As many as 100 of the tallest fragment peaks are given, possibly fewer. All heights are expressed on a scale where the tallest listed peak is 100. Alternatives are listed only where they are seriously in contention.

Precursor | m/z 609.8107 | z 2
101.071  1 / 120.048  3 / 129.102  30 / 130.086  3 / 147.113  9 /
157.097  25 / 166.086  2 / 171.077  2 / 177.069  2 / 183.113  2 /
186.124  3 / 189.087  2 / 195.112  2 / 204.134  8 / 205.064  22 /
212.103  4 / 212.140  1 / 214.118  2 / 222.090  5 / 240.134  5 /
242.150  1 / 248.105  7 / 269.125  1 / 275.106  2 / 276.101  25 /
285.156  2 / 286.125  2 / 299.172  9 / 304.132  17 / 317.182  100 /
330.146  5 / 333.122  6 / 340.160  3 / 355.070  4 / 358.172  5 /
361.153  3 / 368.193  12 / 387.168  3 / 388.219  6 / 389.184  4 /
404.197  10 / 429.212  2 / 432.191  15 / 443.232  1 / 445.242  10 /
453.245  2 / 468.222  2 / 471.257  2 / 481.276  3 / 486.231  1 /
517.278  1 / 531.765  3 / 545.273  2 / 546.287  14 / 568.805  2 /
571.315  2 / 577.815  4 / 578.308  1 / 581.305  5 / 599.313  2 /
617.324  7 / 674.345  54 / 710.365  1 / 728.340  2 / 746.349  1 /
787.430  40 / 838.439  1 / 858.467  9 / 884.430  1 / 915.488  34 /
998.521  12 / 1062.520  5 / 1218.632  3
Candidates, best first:
- GVM(ox)GAIGATGAP(ox)GK (highly likely, 90%)
Modifications: oxidation on M3 and oxidation on P12 | Monoisotopic mass: 1217.6074 Da | Share of listed intensity explained: 86% | Bond coverage: 13 of 13 | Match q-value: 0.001 | Protein: Chihuahua (col1a1a, Q6U1J5) | Location: 583-596 | Organism: Danio rerio | Neutral mass: 1217.607 Da
Peak labels:
| m/z | ion |
|---|---|
| 129.102 | a2 |
| 130.086 | y1-NH3 |
| 147.113 | y1 |
| 157.097 | b2 |
| 171.077 | int(P(ox)G) |
| 177.069 | int(M(ox)G-CO) |
| 186.124 | y2-H2O |
| 204.134 | y2 |
| 205.064 | int(M(ox)G) |
| 240.134 | b3-CH4SO |
| 242.150 | int(GAI) |
| 276.101 | int(M(ox)GA) |
| 286.125 | b3-H2O |
| 299.172 | y3-H2O |
| 304.132 | b3 |
| 317.182 | y3 |
| 361.153 | b4 |
| 368.193 | b5-CH4SO |
| 388.219 | y4 |
| 389.184 | int(M(ox)GAI) |
| 404.197 | a5 |
| 432.191 | b5 |
| 445.242 | y5 |
| 481.276 | b6-CH4SO |
| 517.278 | a6 |
| 531.765 | y12++ |
| 545.273 | b6 |
| 546.287 | y6 |
| 577.815 | precursor-CH4SO++ |
| 581.305 | y13++ |
| 599.313 | y7-H2O |
| 617.324 | y7 |
| 674.345 | y8 |
| 787.430 | y9 |
| 838.439 | b11-CH4SO |
| 858.467 | y10 |
| 884.430 | b11-H2O |
| 915.488 | y11 |
| 998.521 | y12-CH4SO |
| 1062.520 | y12 |

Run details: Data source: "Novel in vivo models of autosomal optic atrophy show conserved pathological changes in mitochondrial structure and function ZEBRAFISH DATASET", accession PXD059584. organism=Danio rerio. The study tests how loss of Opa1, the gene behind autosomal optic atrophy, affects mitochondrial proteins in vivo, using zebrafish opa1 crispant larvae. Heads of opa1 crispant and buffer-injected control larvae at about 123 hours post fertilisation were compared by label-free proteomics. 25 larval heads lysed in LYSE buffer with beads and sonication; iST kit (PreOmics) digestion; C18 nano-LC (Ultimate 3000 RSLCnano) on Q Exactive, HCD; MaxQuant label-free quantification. Sample details: material: larval heads. The digestion used trypsin. Which instrument? Q Exactive. These are deconvoluted peaks, so an ion of higher charge, the precursor included, can appear at its 1+ m/z.